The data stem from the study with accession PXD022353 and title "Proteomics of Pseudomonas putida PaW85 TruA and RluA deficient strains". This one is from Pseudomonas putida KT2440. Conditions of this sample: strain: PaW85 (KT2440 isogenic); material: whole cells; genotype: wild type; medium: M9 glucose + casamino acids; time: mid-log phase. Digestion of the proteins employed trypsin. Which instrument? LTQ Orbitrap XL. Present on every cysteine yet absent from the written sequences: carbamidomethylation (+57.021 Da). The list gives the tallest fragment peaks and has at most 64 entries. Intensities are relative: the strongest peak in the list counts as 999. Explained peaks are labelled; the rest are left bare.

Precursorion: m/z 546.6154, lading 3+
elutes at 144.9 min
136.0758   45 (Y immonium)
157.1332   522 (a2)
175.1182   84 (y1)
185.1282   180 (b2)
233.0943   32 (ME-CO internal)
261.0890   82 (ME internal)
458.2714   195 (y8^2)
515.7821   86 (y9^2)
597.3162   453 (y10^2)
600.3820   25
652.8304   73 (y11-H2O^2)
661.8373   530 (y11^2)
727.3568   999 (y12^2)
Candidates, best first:
1. ALMEYDETLRGALR | 0.90
Formula: C70H116N20O23S
Theoretical neutral mass: 1636.8243 Da
Precursor mass error: +0.0 ppm
Explained intensity: 99%
Bonds covered: 6 of 13
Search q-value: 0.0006
Protein: Small ribosomal subunit protein uS9 (rpsI, Q88N96)
Residues: 86-99
Protein's organism: Pseudomonas putida
Observed mass: 1636.824 Da
Stretches of unproven order: A1-L2, E7-L13